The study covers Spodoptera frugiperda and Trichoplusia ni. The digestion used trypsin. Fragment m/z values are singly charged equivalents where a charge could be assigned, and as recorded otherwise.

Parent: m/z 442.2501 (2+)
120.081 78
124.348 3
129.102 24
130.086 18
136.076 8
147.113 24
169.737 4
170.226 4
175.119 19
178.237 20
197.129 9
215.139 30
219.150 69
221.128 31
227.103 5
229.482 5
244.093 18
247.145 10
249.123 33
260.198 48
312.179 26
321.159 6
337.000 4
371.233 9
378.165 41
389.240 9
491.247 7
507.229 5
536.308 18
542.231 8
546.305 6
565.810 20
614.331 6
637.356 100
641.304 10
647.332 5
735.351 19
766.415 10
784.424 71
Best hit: VFTFELK (very strong, 99%)
Formula: C44H66N8O11; Calculated mass: 882.4851 Da; Bond coverage: 6 of 6; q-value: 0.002; From protein: pseudouridine 5'-phosphatase (LOC113499519, A0A7E5W5B2); Protein positions: 38-44
Matched peaks:
m/z 147.113: y_1
m/z 260.198: y_2
m/z 389.240: y_3
m/z 536.308: y_4
m/z 637.356: y_5
m/z 784.424: y_6
m/z 247.145: b_2
m/z 129.102: y_1-H2O
m/z 130.086: y_1-NH3
m/z 371.233: y_3-H2O
m/z 766.415: y_6-H2O
m/z 219.150: a_2
m/z 221.128: internal-FT-CO
m/z 249.123: internal-FT
m/z 378.165: internal-TFE
m/z 491.247: internal-TFEL
m/z 120.081: immonium F